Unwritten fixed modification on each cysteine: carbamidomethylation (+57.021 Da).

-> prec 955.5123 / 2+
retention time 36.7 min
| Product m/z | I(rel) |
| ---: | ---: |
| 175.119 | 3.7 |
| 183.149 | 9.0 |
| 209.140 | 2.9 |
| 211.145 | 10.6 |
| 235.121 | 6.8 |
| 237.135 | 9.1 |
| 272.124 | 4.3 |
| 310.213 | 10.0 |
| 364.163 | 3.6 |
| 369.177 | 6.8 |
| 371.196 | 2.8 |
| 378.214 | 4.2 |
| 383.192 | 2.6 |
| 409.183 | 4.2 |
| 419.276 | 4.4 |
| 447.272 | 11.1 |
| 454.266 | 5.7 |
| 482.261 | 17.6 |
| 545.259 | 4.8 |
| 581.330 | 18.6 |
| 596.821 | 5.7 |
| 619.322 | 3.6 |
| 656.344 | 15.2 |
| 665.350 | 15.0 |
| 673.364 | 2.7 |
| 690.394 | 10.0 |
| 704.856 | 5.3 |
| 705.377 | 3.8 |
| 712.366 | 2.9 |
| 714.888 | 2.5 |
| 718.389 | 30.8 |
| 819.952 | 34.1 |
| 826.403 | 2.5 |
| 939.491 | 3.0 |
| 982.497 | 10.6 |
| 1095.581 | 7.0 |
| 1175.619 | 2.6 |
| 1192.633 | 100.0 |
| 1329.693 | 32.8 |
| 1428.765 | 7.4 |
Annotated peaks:
175.119: y1
982.497: y9
1095.581: y10
1192.633: y11
596.821: y11(2+)
1329.693: y12
665.350: y12(2+)
1428.765: y13
714.888: y13(2+)
819.952: y15(2+)
272.124: b3
369.177: b4
482.261: b5
581.330: b6
718.389: b7
656.344: y12-H2O(2+)
454.266: a5
690.394: a7
183.149: PI-CO internal
209.140: VH-CO internal
211.145: PI internal
235.121: HP internal
237.135: VH internal
310.213: PIV internal
383.192: GDPI internal
447.272: PIVH internal
Candidate peptides:
1) VGDPIVHPLGGYTLQTSR, secure, 99%
Molecular formula: C85H136N24O26 | Calculated mass: 1909.0058 Da | Error: +2.2 ppm | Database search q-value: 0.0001 | Protein match: Lipoprotein (MXAN_1981, Q1DAV7) | Residues: 469-486

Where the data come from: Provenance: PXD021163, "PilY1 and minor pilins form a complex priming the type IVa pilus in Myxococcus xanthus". The biological source of the sample is Myxococcus xanthus DK 1622. The study asks how PilY1 and four minor pilins contribute to type IVa pilus extension in Myxococcus xanthus. Label-free proteomics was used on whole-cell extracts of cells grown on CTT agar and on pull-downs of tagged PilY1.3 or PilW3 against tagged GFP controls, to find interaction partners within the pilus machine. Cleavage enzyme: trypsin. What were the spectra measured on? Q Exactive.